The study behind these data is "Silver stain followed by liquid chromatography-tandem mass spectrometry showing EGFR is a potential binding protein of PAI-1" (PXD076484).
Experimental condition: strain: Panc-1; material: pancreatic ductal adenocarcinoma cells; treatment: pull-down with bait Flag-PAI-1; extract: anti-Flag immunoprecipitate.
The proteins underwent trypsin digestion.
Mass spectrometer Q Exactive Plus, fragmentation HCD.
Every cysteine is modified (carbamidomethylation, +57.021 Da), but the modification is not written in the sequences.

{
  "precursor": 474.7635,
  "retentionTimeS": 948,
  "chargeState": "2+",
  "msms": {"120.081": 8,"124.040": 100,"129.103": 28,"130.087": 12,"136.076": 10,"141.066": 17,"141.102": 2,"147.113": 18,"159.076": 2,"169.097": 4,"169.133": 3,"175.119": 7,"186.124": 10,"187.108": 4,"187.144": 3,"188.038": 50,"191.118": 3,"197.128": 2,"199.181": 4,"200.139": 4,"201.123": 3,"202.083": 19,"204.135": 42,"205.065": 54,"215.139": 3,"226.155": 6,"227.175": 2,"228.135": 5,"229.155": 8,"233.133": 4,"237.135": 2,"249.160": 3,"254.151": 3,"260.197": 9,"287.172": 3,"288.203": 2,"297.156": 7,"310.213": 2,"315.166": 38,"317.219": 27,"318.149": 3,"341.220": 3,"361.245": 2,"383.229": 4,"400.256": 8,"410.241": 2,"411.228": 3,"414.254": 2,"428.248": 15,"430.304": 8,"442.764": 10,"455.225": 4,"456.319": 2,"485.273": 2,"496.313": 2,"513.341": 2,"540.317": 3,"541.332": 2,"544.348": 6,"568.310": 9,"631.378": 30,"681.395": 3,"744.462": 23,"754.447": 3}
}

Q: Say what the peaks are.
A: 147.113 y1 +K, 204.135 y2 +G, 317.219 y3 +L, 430.304 y4 +L, 544.348 y5 +N, 631.378 y6 +S, 744.462 y7 +I, 205.065 b2 +GM(ox), 318.149 b3 +I, 129.103 y1-H2O, 130.087 y1-NH3, 186.124 y2-H2O, 187.108 y2-NH3, 141.066 b2-CH4SO, 254.151 b3-CH4SO, 455.225 b5-CH4SO, 568.310 b6-CH4SO, 681.395 b7-CH4SO, 442.764 parent-CH4SO²⁺, 297.156 internal ISN-H2O, 315.166 internal ISN, 341.220 internal NLL

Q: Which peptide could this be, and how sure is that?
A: GM(ox)ISNLLGK (very high)

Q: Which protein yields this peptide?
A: Plasminogen activator inhibitor 1 (SERPINE1, P05121), residues 169 to 177.

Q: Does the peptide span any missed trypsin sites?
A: It has none.